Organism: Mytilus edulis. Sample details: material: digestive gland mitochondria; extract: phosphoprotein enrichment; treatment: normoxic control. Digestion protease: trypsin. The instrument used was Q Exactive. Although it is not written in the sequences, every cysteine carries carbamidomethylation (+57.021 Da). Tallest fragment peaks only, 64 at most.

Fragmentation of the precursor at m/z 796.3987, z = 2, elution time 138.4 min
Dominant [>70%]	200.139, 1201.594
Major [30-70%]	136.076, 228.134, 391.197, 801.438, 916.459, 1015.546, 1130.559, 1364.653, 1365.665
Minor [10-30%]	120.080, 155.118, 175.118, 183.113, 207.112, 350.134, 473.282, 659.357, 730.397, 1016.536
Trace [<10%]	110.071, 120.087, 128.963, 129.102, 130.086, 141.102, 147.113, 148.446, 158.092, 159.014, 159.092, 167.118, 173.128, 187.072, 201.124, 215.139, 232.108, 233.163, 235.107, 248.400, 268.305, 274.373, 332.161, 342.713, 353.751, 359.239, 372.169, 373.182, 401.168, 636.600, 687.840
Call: NLYADVDAAWNALR
Estimated confidence: 0.99
Competing matches: none
Modifications: none | Formula: C71H106N20O22 | Calculated monoisotopic mass: 1590.7791 Da | Precursor mass error: +2.4 ppm | Share of listed intensity explained: 79% | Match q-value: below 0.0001 | Species: Mytilus edulis | Neutral mass: 1590.783 Da | Stretches of unproven order: N1-L2, D5-V6, A12-L13
Assigned peaks:
- 175.118: y1
- 359.239: y3
- 473.282: y4
- 659.357: y5
- 730.397: y6
- 801.438: y7
- 916.459: y8
- 1130.559: y10
- 1201.594: y11
- 1364.653: y12
- 228.134: b2
- 391.197: b3
- 158.092: y1-NH3
- 373.182: b3-H2O
- 200.139: a2
- 187.072: int(AD)
- 207.112: int(YA-CO)
- 235.107: int(YA)
- 350.134: int(YAD)
- 401.168: int(ADVD)
- 136.076: imm Y
- 159.092: imm W
- 1365.665: y12 M+1